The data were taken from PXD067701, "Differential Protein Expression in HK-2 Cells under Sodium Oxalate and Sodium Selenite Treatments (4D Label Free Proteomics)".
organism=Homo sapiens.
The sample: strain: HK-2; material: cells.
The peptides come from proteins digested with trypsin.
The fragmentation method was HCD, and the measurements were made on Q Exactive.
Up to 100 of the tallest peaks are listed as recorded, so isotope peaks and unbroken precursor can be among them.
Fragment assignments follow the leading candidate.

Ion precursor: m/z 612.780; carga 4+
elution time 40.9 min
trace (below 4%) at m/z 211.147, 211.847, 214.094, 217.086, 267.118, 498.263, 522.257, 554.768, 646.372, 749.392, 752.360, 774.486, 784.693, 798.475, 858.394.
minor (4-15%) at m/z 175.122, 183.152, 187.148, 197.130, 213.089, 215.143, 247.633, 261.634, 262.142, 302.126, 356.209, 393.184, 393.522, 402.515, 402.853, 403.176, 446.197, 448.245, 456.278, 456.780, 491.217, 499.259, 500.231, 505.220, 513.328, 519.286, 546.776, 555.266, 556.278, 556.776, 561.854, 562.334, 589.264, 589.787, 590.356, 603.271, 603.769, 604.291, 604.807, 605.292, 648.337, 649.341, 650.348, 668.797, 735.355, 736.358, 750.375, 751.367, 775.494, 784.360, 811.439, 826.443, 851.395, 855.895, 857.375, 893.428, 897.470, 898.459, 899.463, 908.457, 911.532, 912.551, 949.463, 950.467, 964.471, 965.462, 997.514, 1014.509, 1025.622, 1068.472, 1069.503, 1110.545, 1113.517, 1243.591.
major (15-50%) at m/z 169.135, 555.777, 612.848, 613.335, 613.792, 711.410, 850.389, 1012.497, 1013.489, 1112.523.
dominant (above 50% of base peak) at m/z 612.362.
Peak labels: y2 +DK at 262.142 | y4 +SV at 448.245 | y5 +A at 519.286 | y6 +E at 648.337 | y7 +S at 735.355 | y8 +D at 850.389 | y9 +V at 949.463 | y10 +Y at 1112.523 | y15²⁺ at 855.895 | y21³⁺ at 784.360 | b2 +PV at 197.130 | b5 +MGH at 522.257 | b5²⁺ at 261.634 | b10 at 1068.472 | b11²⁺ +H at 603.271 | b11³⁺ at 402.515 | b12²⁺ +M at 668.797 | b12³⁺ at 446.197 | b15²⁺ +YVD at 857.375 | a2 at 169.135 | b11³⁺ iso1 at 402.853 | b11²⁺ iso1 at 603.769 | y7 iso1 at 736.358 | y21³⁺ iso1 at 784.693 | y8 iso1 at 851.395 | y9 iso1 at 950.467 | y10 iso1 at 1113.517
Potential peptides:
1. PVMGHSEGIC(+57.02)HMYVDSEASVDK (high, 99%)
Chemical formula: C102H158N28O36S3; Calculated mass: 2447.0556 Da; Explained intensity: 26%; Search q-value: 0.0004; From protein: Delta-1-pyrroline-5-carboxylate synthase (ALDH18A1, P54886); Location: 575-596; Protein's organism: Homo sapiens; Measured neutral mass: 2447.091 Da; Peptide ends: one end was not made by the enzyme; Order not fixed by the main ion series: M3-H5, S6-E7, G8-C10, S19-V20, D21-K22